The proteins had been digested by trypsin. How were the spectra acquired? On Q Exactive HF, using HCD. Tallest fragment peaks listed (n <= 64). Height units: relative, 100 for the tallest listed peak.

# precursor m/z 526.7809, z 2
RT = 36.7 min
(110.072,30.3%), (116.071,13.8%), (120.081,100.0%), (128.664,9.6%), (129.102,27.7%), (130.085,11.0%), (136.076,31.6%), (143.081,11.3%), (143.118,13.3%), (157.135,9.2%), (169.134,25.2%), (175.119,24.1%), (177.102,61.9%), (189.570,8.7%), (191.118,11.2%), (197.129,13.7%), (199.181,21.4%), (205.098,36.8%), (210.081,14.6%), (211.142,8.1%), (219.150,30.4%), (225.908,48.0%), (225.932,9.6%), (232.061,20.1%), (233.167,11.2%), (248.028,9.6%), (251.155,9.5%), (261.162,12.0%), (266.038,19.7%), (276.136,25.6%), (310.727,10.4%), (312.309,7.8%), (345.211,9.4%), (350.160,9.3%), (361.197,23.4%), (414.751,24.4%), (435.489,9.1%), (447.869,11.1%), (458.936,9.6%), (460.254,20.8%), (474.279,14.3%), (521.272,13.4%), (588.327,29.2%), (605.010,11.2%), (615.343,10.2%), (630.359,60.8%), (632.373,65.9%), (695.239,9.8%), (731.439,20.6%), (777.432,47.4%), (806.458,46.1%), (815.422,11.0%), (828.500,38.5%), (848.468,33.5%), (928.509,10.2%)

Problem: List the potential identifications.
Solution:
1. GFAFGLGVER	very strong

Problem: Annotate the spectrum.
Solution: 120.081 (Imm-F), 177.102 (a2), 630.359 (y6), 777.432 (y7), 205.098 (b2), 848.468 (y8), 276.136 (b3), 175.119 (y1), 460.254 (y4)

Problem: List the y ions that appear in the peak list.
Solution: y1, y4, y6, y7 and y8.

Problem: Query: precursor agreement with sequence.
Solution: The computed m/z is 526.7798; the error is therefore +2.1 ppm.